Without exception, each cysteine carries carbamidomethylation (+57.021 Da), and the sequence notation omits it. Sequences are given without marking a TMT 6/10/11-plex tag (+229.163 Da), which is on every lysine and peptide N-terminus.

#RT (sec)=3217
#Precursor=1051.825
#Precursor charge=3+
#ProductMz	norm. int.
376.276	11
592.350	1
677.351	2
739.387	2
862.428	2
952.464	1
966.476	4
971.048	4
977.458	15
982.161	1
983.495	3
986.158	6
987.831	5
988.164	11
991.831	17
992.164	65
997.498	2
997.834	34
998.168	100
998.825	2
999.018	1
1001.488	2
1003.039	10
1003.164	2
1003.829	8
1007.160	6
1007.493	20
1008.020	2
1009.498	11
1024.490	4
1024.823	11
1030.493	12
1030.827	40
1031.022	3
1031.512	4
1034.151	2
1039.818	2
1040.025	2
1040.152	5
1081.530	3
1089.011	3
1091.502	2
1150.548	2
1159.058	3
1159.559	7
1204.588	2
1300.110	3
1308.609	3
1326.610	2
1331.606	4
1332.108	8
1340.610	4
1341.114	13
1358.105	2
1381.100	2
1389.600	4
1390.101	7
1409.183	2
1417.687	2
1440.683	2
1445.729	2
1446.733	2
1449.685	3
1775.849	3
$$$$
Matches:
#1 STMQGQDNIQINSERATGS[+79.9663]SM[+15.9949]TDK | 40%
#2 STMQGQDNIQINSERATGSS[+79.9663]M[+15.9949]TDK | 40%
#3 STMQGQDNIQINSERAT[+79.9663]GSSM[+15.9949]TDK | 10%
These differ only in where the modification sits.
Organism: Plasmodium falciparum | Precursor neutral mass: 3152.453 Da
Matched peaks, assuming the first: 376.276 = y(1); 592.350 = y(3); 677.351 = b(4); 739.387 = y(4); 862.428 = b(6); 952.464 = y(7)-H3PO4; 966.476 = b(15) 2+; 977.458 = b(7); 1030.493 = p-CH4SO 3+; 1030.827 = p-CH4SO 3+ 13C; 1040.025 = y(17)-H3PO4 2+; 1089.011 = y(17) 2+; 1091.502 = b(8); 1159.058 = b(20)-H3PO4 2+; 1159.559 = b(20)-H3PO4 2+ 13C; 1204.588 = b(9); 1340.610 = b(23)-H3PO4 2+; 1381.100 = b(23)-NH3 2+; 1389.600 = b(23) 2+; 1390.101 = b(23) 2+ 13C; 1445.729 = b(11); 1446.733 = b(11) 13C; 1775.849 = b(14)

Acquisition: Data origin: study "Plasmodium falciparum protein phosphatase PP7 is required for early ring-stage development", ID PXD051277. The sample was prepared from Plasmodium falciparum 3D7. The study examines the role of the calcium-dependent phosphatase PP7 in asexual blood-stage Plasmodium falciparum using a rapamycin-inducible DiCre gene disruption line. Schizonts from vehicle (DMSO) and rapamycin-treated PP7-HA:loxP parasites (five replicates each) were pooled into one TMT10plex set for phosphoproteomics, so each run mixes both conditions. The sample: strain: 3D7 DiCre PP7-HA:loxP; material: schizonts (saponin-lysed parasite pellet); medium: RPMI 1640 with Albumax II in human erythrocytes; extract: SMOAC phosphopeptide enrichment, basic reversed-phase fractionation; tmt channels: vehicle (DMSO) vs rapamycin-induced PP7 disruption, 5 each; fraction: fraction 4. The proteins underwent trypsin digestion. Measured on Orbitrap Eclipse (CID).